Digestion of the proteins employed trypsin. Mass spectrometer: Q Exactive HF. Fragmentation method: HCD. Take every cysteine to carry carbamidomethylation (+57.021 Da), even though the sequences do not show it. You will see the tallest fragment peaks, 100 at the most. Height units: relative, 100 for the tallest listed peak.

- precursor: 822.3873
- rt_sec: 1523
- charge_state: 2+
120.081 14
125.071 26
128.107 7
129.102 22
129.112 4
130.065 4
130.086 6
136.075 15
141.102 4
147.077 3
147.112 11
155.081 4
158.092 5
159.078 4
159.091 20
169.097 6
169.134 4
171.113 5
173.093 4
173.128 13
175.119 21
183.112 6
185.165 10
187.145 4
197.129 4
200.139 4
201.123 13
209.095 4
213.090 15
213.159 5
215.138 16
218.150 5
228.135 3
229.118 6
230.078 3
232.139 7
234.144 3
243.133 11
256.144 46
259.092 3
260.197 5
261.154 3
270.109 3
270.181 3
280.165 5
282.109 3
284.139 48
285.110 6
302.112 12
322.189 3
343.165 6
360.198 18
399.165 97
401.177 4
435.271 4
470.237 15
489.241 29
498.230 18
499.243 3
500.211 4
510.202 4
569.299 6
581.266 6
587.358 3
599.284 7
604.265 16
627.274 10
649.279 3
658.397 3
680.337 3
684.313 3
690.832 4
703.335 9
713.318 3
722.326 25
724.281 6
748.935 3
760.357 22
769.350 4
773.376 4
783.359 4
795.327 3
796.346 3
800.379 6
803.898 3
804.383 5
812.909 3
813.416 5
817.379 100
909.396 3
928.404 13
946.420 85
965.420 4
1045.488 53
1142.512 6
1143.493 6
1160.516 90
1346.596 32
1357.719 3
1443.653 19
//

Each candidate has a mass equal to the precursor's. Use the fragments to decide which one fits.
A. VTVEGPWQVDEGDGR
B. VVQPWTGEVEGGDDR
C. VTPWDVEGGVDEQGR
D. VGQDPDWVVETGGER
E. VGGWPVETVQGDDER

The peptide is VTPWDVEGGVDEQGR (C). In terms of matched b and y ions, the counts are 5 for A, 1 for B, 16 for C, 1 for D and 1 for E.

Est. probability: 99%
Fragment ions:
y1 +R 175.119
y2 +G 232.139
y3 +Q 360.198
y4 +E 489.241
y5 +D 604.265
y6 +V 703.335
y7 +G 760.357
y8 +G 817.379
y9 +E 946.420
y10 +V 1045.488
y11 +D 1160.516
y12 +W 1346.596
y13 +P 1443.653
y13++ 722.326
b2 +VT 201.123
b5 +PWD 599.284
y1-NH3 158.092
y9-H2O 928.404
y11-H2O 1142.512
y11-NH3 1143.493
y13-H2O++ 713.318
b2-H2O 183.112
b3-H2O 280.165
b5-H2O 581.266
b6-H2O 680.337
a2 173.128
a3 270.181
internal-VE 229.118
internal-PW-CO 256.144
internal-PW 284.139
internal-WD 302.112
internal-PWD 399.165
internal-PWDV 498.230
internal-TPWD 500.211
internal-PWDVE 627.274
immonium R 129.112
immonium W 159.091